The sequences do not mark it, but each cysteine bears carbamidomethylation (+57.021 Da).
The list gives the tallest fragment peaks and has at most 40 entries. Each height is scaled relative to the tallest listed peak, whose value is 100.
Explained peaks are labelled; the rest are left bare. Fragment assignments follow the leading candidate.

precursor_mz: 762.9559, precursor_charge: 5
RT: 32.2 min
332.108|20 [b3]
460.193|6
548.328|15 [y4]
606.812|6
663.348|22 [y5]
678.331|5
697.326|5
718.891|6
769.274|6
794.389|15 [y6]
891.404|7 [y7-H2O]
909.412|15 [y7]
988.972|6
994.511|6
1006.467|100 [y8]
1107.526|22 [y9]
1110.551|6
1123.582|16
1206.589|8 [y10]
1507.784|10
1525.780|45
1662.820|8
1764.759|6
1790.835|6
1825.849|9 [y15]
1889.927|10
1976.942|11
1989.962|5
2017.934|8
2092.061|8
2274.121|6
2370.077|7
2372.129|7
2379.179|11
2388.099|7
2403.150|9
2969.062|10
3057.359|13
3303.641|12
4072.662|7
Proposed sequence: SEDAGGAEGETPHMLLRPHVFM(ox)PEVTPDMDYLPR
Conf.: likely
Close rivals: SEDAGGAEGETPHM(ox)LLRPHVFMPEVTPDMDYLPR (long shot)
Organism: Homo sapiens

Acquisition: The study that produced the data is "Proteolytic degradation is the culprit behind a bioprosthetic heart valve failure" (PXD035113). The sample was taken from Homo sapiens. enzyme=trypsin. The peptides were measured on maXis.